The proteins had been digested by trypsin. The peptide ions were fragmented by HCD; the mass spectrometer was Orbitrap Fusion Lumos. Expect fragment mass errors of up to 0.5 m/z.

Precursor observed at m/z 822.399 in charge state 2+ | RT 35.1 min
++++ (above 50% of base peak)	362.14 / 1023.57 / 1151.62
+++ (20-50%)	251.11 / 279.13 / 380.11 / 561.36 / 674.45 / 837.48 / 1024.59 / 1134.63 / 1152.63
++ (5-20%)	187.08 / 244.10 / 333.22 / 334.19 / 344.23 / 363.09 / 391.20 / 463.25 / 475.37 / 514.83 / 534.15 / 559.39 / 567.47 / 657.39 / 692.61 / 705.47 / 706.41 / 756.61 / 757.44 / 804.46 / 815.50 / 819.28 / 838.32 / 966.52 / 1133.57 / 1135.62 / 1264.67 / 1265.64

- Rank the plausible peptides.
  1. DYTIQGEYLGISER (99%)

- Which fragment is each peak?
    391.20 y3
  561.36 y5
  674.45 y6
  837.48 y7
  966.52 y8
  1023.57 y9
  1151.62 y10
  1264.67 y11
  279.13 b2
  380.11 b3
  657.39 y6-NH3
  1133.57 y10-H2O
  567.47 y10-H2O^2
  362.14 b3-H2O
  251.11 a2
  363.09 b3-H2O+i
  838.32 y7+i
  1024.59 y9+i
  1152.63 y10+i
  1265.64 y11+i